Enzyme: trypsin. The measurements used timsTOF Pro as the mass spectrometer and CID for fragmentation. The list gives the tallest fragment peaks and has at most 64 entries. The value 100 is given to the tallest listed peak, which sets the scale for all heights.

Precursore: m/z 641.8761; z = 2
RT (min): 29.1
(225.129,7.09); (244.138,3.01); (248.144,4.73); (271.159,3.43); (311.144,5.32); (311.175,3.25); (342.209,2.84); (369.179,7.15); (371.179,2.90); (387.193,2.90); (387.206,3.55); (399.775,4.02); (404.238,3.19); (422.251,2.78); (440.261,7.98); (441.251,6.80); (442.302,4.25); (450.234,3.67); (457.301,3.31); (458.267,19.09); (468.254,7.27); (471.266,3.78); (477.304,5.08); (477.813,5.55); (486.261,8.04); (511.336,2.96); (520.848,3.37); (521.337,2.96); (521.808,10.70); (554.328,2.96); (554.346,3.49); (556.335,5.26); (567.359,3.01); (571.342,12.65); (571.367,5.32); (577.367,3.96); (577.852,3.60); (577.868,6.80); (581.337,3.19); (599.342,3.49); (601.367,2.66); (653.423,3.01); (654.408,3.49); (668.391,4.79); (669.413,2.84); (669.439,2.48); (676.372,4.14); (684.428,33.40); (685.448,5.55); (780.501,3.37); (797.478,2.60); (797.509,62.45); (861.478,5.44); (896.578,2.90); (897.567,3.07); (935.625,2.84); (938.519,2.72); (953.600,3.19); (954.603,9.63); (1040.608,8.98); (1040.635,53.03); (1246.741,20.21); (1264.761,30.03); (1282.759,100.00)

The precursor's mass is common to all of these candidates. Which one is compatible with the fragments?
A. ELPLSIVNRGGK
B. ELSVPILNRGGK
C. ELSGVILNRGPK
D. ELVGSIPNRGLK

(C)
In terms of matched b and y ions, the counts are 2 for A, 4 for B, 10 for C and 7 for D.

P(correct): 99%
Ion assignments:
225.129  b_2-H2O
369.179  b_4-H2O
387.193  b_4
440.261  y_4-NH3
457.301  y_4
458.267  a_5
468.254  b_5-H2O
477.304  y_9++
486.261  b_5
571.342  y_5
577.367  y_11++
581.337  b_6-H2O
599.342  b_6
684.428  y_6
797.509  y_7
896.578  y_8
953.600  y_9
1040.635  y_10
1282.759  parent